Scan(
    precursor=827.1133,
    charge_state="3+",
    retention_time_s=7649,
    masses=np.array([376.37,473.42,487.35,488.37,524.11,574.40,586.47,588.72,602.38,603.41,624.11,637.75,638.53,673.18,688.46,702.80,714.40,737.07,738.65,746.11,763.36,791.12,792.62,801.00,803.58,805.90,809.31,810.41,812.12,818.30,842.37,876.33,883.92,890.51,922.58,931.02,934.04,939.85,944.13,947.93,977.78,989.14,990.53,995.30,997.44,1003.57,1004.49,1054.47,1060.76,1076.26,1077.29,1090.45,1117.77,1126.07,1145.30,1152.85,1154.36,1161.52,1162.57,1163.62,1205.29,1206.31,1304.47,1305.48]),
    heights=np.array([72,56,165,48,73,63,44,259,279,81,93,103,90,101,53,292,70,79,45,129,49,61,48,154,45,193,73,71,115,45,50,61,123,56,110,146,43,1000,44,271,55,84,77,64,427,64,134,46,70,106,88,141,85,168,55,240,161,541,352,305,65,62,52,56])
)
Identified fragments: 939.85 [y14++], 997.44 [y15++], 702.80 [b9++], 602.38 [b4], 947.93 [b13++], 588.72 [b7++], 487.35 [b3], 1090.45 [y17++], 1004.49 [b14++], 746.11 [b10++], 883.92 [b12++], 1117.77 [b16++], 524.11 [b6++], 714.40 [y6], 1060.76 [b15++], 574.40 [a4], 473.42 [y4], 842.37 [y7], 488.37 [b3 isotope], 586.47 [y5]
Call: (tmt)-AADDSK(tmt)EVESFQQLLNAR
Certainty: 0.99
Monoisotopic mass: 2478.3120 Da
Precursor error: +2.4 ppm
Matched intensity: 45%
Backbone bonds with an ion: 13 of 17
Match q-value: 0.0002
Observed mass: 2478.318 Da
Order not shown by the fragments: A2-D3, S5-K6, V8-E9, A17-R18

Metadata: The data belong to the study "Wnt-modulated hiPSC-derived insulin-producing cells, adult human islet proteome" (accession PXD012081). The sample analysed here came from Homo sapiens. Enzyme: trypsin. How were the spectra acquired? On Orbitrap Fusion, using CID. The fragment scans are low resolution (about ±0.5 m/z).